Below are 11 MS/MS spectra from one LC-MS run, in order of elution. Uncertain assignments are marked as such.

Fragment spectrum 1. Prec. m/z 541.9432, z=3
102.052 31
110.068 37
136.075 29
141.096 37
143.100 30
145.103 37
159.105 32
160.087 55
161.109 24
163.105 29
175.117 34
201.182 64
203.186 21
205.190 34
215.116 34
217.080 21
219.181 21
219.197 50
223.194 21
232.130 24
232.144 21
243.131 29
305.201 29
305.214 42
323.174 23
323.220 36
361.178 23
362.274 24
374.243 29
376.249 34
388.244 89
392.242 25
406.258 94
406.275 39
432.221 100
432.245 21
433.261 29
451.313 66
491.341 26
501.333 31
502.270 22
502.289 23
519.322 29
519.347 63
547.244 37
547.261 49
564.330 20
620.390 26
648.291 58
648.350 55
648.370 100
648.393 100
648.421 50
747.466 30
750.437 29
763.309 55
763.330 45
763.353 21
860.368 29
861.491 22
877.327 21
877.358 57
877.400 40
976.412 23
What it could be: {"(itraq8)-TIEVNN(deam)TDAEGR": "fairly confident, 95%"}
Chemical formula: C59[13C]7H110N19[15N]O27
Calculated monoisotopic mass: 1622.8054 Da
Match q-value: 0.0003
Neutral mass: 1622.808 Da
Explained peaks: 648.39 is b3 | 432.22 is y4 | 406.26 is b1 | 519.35 is b2 | 648.29 is y6 | 877.36 is y8 | 763.33 is y7 | 547.24 is y5 | 175.12 is y1 | 215.12 is y2-17 | 501.33 is b2-18 | 747.47 is b4 | 491.34 is a2 | 620.39 is a3 | 361.18 is y3 | 976.41 is y9 | 861.49 is b5 | 232.14 is y2

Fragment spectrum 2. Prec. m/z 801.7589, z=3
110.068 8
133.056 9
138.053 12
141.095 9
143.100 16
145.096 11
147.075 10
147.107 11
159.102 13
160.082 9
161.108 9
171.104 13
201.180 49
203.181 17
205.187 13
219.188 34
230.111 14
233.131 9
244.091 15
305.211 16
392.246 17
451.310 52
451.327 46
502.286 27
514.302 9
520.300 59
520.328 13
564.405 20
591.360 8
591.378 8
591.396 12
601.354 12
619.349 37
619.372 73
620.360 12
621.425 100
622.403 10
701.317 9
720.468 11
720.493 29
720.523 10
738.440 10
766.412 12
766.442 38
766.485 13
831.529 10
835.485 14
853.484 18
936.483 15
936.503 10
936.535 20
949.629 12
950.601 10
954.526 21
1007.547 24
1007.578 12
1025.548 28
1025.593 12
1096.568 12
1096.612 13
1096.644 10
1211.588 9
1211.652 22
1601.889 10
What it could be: {"(itraq8)-SQVFSTAADNQTQ(deam)VGIK(itraq8)": "doubtful, 35%", "(itraq8)-SQVFSTAADN(deam)QTQVGIK(itraq8)": "doubtful, 30%", "(itraq8)-SQVFSTAADNQTQVGIK(itraq8) picked at isotope +1": "doubtful, 15%", "(itraq8)-SQVFSTAADNQ(deam)TQVGIK(itraq8)": "doubtful, 15%"}
Neutral mass: 2402.255 Da
Explained peaks under the best match: 621.43 is y3 | 619.37 is b3 | 520.30 is b2 | 451.31 is y1 | 766.44 is b4 | 720.49 is y4 | 1025.55 is b7 | 502.29 is b2-18 | 1007.55 is b7-18 | 954.53 is b6 | 564.41 is y2 | 853.48 is b5 | 392.25 is b1 | 305.21 is whole tag | 1096.61 is b8 | 601.35 is b3-18 | 950.60 is y6 | 936.50 is b6-18 | 591.38 is a3

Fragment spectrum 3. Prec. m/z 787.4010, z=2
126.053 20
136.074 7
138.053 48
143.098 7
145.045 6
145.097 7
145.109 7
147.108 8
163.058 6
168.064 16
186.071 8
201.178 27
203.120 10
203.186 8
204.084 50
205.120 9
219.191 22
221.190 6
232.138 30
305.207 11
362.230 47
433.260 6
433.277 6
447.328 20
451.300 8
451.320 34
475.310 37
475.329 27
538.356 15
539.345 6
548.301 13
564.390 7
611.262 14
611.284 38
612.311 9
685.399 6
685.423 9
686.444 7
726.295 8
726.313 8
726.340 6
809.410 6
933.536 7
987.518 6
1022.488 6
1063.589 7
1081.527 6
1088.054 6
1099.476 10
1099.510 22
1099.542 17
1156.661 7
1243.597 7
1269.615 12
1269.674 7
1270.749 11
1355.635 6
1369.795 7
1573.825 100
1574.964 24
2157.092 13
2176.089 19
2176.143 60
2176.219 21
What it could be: {"(itraq8)-GIPYLN(deam)TYDGR": "confident, 98%"}
Chemical formula: C64[13C]7H108N17[15N]O22
Calculated monoisotopic mass: 1572.8091 Da
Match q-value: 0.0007
Organism: Arachis hypogaea
Neutral mass: 1572.787 Da
Explained peaks: 362.23 is b1 | 611.28 is y5 | 475.31 is b2 | 232.14 is y2 | 1099.51 is y9 | 447.33 is a2 | 726.31 is y6 | 136.07 is Imm-Y

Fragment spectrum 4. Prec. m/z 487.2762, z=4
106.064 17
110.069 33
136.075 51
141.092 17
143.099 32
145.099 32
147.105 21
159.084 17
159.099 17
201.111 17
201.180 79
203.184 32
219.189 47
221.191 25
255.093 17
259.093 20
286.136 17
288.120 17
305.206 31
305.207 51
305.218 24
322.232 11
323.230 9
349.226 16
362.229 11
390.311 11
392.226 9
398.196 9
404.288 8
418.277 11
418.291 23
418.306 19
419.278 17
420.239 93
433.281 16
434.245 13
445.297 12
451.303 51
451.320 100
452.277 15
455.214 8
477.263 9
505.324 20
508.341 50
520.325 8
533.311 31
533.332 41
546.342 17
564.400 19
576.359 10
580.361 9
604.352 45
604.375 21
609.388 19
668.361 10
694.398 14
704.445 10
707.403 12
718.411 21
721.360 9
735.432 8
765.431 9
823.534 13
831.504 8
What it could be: {"(itraq8)-DLAMTGEVTLTGK(itraq8) picked at isotope +2": "confident, 99%"}
Chemical formula: C70[13C]14H146N20[15N]2O27S
Calculated monoisotopic mass: 1943.0859 Da
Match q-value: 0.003
Neutral mass: 1945.076 Da (M+2 peak)
Explained peaks: 451.32 is y1 | 420.24 is b1 | 508.34 is y2 | 604.35 is b3 | 533.33 is b2 | 505.32 is a2 | 609.39 is y3 | 288.12 is int(TGE) | 823.53 is y5 | 576.36 is a3

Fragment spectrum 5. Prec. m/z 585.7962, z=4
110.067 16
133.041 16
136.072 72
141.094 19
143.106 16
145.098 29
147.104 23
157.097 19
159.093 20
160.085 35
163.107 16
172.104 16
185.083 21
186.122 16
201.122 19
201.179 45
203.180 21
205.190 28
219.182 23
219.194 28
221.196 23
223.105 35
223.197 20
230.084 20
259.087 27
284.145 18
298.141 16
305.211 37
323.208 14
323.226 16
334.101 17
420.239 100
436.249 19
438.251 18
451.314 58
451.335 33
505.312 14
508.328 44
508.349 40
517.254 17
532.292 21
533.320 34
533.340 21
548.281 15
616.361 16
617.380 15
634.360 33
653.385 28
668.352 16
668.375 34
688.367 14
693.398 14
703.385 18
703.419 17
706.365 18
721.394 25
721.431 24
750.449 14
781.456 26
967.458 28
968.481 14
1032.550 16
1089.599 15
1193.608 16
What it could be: {"(itraq8)-DLTSMDLSYNNLC(cam)GK(itraq8) picked at isotope +1": "leaning, 70%", "(itraq8)-DLTSMDLSYNN(deam)LC(cam)GK(itraq8)": "doubtful, 15%", "(itraq8)-DLTSMDLSYN(deam)NLC(cam)GK(itraq8)": "doubtful, 15%"}
The extra dalton could be deamidation or an isotope peak.
Neutral mass: 2339.156 Da (M+1 peak)
Explained peaks under the best match: 420.24 is b1 | 136.07 is Imm-Y | 451.31 is y1 | 508.35 is y2 | 305.21 is whole tag | 668.38 is y3 | 533.32 is b2 | 634.36 is b3 | 967.46 is b6 | 781.46 is y4 | 721.39 is b4 | 703.39 is b4-18 | 616.36 is b3-18 | 133.04 is Imm-C(cam)

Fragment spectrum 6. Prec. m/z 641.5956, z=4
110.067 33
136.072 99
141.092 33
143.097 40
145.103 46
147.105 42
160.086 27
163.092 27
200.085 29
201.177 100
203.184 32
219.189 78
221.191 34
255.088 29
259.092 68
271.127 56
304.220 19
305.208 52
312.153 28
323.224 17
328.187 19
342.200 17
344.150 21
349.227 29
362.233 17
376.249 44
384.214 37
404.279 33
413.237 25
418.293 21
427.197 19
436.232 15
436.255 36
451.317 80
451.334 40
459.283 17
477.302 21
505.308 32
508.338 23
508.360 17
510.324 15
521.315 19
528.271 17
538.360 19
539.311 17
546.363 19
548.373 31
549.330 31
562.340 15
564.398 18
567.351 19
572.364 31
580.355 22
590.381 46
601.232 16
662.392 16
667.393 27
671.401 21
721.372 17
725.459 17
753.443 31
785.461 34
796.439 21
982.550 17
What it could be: {"(itraq8)-ATLYLNTLGGDGSVVETDK(itraq8) picked at isotope +2": "tentative, 50%", "(itraq8)-ATLYLN(deam)TLGGDGSVVETDK(itraq8) picked at isotope +1": "tentative, 40%"}
The extra dalton could be deamidation or an isotope peak.
Neutral mass: 2562.353 Da (M+2 peak)
Explained peaks under the best match: 451.32 is y1 | 590.38 is b3 | 376.25 is b1 | 753.44 is b4 | 667.39 is y3 | 796.44 is y4 | 477.30 is b2 | 459.28 is b2-18

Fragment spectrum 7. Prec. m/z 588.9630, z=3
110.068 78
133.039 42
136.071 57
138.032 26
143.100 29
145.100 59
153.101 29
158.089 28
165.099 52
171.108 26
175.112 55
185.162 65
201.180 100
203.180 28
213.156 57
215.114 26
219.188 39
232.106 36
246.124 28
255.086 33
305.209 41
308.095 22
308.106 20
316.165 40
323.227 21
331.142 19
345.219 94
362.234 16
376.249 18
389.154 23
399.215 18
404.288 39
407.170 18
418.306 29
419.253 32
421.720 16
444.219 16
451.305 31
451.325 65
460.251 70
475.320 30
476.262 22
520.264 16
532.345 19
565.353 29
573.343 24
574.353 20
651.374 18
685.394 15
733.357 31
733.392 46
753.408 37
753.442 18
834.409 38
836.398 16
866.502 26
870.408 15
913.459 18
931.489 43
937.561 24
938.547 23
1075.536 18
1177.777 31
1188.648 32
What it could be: {"LVFC(cam)VAGSPTC(cam)LDIGR": "confident, 99%"}
Chemical formula: C76H125N21O23S2
Calculated monoisotopic mass: 1763.8699 Da
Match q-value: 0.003
Organism: Arachis hypogaea
Neutral mass: 1763.867 Da
Explained peaks: 345.22 is y3 | 460.25 is y4 | 185.16 is a2 | 213.16 is b2 | 931.49 is b9 | 834.41 is b8 | 733.36 is y6 | 215.11 is y2-17 | 573.34 is y5 | 331.14 is int(C(cam)VA) | 913.46 is b9-18 | 1075.54 is y10 | 520.26 is b4

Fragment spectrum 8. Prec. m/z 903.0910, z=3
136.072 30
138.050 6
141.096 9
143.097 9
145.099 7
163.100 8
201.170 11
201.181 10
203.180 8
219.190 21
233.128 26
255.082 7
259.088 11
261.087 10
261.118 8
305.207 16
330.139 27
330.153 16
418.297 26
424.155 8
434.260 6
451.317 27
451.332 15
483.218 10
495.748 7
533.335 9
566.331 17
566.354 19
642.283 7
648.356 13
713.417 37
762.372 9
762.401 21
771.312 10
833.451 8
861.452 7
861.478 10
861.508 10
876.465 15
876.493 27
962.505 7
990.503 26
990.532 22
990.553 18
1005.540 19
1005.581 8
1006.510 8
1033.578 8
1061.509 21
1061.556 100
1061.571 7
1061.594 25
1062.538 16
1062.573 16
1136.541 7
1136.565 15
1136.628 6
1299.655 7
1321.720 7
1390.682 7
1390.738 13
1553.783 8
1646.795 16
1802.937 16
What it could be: {"(itraq8)-IN(deam)DNVEAPYSYMEYFDK(itraq8)": "confident, 98%"}
Chemical formula: C109[13C]14H179N25[15N]2O39S
Calculated monoisotopic mass: 2706.2985 Da
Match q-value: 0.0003
Organism: Arachis hypogaea
Neutral mass: 2706.251 Da
Explained peaks: 1061.56 is b7 | 713.42 is y3 | 451.32 is y1 | 990.50 is b6 | 418.30 is b1 | 762.40 is b4 | 566.35 is y2 | 1646.80 is y10 | 1136.57 is y6 | 876.47 is y4 | 648.36 is b3 | 424.16 is int(YME) | 1390.68 is b10-18 | 861.45 is b5

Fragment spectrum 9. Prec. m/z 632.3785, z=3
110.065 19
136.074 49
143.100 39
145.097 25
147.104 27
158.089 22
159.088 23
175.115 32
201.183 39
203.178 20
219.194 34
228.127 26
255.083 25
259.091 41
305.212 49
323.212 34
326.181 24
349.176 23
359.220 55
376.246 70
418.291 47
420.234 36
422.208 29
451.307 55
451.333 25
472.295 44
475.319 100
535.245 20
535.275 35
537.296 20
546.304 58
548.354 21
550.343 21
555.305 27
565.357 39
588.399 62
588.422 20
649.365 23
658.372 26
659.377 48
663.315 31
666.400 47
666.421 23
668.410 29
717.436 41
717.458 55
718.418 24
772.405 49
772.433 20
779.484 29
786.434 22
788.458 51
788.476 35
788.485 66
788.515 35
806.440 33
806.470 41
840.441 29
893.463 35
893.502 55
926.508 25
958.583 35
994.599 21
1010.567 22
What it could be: {"(itraq8)-AVIEALGSALTNK(itraq8)": "confident, 99%"}
Chemical formula: C70[13C]14H147N21[15N]2O25
Calculated monoisotopic mass: 1894.1349 Da
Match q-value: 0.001
Neutral mass: 1894.114 Da
Specificity: one end was not made by the enzyme
Explained peaks: 475.32 is b2 | 376.25 is b1 | 788.49 is b5 | 588.40 is b3 | 451.31 is y1 | 305.21 is whole tag | 666.40 is y3 | 717.44 is b4 | 565.36 is y2 | 958.58 is b7 | 779.48 is y4 | 994.60 is y7

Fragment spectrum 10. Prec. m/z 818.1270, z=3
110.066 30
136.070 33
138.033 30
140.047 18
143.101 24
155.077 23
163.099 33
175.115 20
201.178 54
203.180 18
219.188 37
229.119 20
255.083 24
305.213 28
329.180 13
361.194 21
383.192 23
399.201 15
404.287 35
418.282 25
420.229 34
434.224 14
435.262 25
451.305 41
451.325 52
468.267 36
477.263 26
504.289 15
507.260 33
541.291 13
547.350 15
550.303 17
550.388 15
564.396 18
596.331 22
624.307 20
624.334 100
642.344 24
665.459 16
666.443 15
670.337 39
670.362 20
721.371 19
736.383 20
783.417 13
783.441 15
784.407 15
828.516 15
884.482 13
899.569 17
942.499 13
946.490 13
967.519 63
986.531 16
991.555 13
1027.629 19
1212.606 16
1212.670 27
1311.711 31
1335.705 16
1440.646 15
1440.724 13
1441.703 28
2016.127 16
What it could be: {"(itraq8)-DSYITTLNVLQAYTLK(itraq8) picked at isotope +1": "fairly confident, 95%"}
Chemical formula: C98[13C]14H183N25[15N]2O33
Calculated monoisotopic mass: 2450.3882 Da
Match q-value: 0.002
Neutral mass: 2451.359 Da (M+1 peak)
Explained peaks: 967.52 is b6-18 | 451.33 is y1 | 670.34 is b3 | 1311.71 is b9 | 305.21 is whole tag | 642.34 is a3 | 1027.63 is y6 | 564.40 is y2 | 665.46 is y3 | 828.52 is y4 | 884.48 is b5 | 783.42 is b4

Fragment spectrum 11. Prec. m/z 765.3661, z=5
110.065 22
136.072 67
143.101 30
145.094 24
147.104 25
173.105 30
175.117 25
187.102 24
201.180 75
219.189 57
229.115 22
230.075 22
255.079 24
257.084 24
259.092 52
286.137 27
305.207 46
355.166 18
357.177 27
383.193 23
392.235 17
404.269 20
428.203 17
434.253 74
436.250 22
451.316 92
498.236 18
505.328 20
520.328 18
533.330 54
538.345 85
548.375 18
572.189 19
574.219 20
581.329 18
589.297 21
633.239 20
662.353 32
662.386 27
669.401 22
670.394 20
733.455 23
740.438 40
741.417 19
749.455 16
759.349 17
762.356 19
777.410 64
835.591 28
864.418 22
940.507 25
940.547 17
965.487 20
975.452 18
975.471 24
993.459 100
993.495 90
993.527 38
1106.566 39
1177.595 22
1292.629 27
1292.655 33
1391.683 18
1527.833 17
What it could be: {"(itraq8)-EVEDSELADVAAVSAGNNYEVGNMIAEAMSK(itraq8) picked at isotope +1": "doubtful, 25%", "(itraq8)-EVEDSELADVAAVSAGNNYEVGN(deam)MIAEAMSK(itraq8)": "doubtful, 20%", "(itraq8)-EVEDSELADVAAVSAGN(deam)NYEVGNMIAEAMSK(itraq8)": "doubtful, 20%", "(itraq8)-EVEDSELADVAAVSAGNN(deam)YEVGNMIAEAMSK(itraq8)": "doubtful, 20%"}
The extra dalton could be deamidation or an isotope peak.
Neutral mass: 3821.794 Da (M+1 peak)
Explained peaks under the best match: 993.46 is b6 | 451.32 is y1 | 538.35 is y2 | 434.25 is b1 | 533.33 is b2 | 740.44 is y4 | 1106.57 is b7 | 357.18 is int(ADVA) | 1292.63 is b9 | 286.14 is int(ADV) | 940.51 is y6 | 669.40 is y3 | 1177.60 is b8 | 864.42 is b5 | 505.33 is a2 | 1391.68 is b10 | 975.45 is b6-18

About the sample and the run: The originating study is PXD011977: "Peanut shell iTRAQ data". Sample origin: Arachis hypogaea. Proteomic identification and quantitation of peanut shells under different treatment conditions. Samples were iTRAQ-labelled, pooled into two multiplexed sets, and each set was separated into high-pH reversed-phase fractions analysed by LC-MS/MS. Sample conditions: run type: fraction series; material: shell; extract: high-pH reversed-phase peptide fraction; itraq channels: mixed treatment conditions. Protease: trypsin. Acquired on TripleTOF 5600.